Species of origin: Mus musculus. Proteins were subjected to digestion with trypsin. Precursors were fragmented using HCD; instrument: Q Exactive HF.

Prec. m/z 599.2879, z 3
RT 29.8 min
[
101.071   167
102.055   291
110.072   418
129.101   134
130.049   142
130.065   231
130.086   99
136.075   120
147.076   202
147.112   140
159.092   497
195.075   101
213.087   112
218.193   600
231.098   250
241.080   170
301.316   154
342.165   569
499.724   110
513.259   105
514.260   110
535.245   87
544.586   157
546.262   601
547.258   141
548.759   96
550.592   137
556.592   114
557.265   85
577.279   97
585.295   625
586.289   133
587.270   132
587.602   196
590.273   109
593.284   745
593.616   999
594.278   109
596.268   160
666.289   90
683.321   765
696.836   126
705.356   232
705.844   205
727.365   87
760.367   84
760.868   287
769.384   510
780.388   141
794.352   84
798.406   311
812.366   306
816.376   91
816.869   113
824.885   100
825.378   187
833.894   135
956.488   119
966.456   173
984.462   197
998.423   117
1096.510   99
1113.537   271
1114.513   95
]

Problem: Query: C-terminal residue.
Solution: That is glutamine (Q).

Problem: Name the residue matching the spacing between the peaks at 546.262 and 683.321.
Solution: Peak-to-peak difference 137.059; matches histidine (H), residue mass 137.059.

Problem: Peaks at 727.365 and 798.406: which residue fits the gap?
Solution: The step is 71.041; alanine (A) has residue mass 71.037 and matches it.

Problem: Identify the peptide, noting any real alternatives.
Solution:
* EEQARLAWEHGRGEQ [very high]

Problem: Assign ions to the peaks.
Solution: 101.071 [Q immonium] | 102.055 [a1] | 110.072 [H immonium] | 130.049 [y1-NH3] | 147.076 [y1] | 159.092 [W immonium] | 231.098 [a2] | 241.080 [b2-H2O] | 342.165 [y6(2+)] | 499.724 [y8(2+)] | 513.259 [y13(3+)] | 535.245 [y9(2+)] | 546.262 [y5] | 548.759 [b9-NH3(2+)] | 557.265 [b9(2+)] | 593.284 [parent-H2O(3+)] | 593.616 [parent-NH3(3+)] | 596.268 [b5-H2O] | 666.289 [y6-NH3] | 683.321 [y6] | 696.836 [y12-NH3(2+)] | 705.356 [y12(2+)] | 727.365 [b6] | 760.367 [y13-H2O(2+)] | 760.868 [b13(2+)] | 769.384 [y13(2+)] | 780.388 [b7-H2O] | 794.352 [y7-H2O] | 798.406 [b7] | 812.366 [y7] | 816.376 [b14-H2O(2+)] | 816.869 [b14-NH3(2+)] | 824.885 [y14-H2O(2+)] | 825.378 [b14(2+)] | 833.894 [y14(2+)] | 1096.510 [b9-NH3] | 1113.537 [b9]